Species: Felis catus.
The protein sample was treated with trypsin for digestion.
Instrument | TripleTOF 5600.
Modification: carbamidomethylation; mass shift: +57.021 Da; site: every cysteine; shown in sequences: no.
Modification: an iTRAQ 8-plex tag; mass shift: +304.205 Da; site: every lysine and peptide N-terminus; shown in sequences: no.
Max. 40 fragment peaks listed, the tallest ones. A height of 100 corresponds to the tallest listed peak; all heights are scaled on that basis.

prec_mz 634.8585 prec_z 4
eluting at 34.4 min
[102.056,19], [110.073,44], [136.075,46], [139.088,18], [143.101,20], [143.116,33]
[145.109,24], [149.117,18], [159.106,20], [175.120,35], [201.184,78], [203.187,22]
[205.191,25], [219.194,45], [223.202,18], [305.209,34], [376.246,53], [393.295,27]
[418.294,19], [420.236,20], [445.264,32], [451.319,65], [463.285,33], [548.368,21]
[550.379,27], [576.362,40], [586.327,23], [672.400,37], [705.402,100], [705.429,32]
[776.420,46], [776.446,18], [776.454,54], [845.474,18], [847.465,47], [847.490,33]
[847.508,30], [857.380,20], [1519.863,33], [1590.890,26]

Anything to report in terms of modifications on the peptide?
The answer is no.

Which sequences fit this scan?
ASLEAAVADAEQRGELAVK (99%)

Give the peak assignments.
102.056 imm E, 376.246 b1+, 445.264 y9+++, 451.319 y1+, 463.285 b2+, 548.368 a3+, 550.379 y2+, 576.362 b3+, 705.402 b4+, 776.446 b5+, 845.474 y13++, 847.490 b6+, 1519.863 y11+, 1590.890 y12+

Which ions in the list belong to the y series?
y1, y2, y9, y11, y12 and y13.

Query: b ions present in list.
b1, b2, b3, b4, b5 and b6.

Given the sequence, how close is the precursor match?
Theoretical m/z = 634.8602, thus error = -2.7 ppm.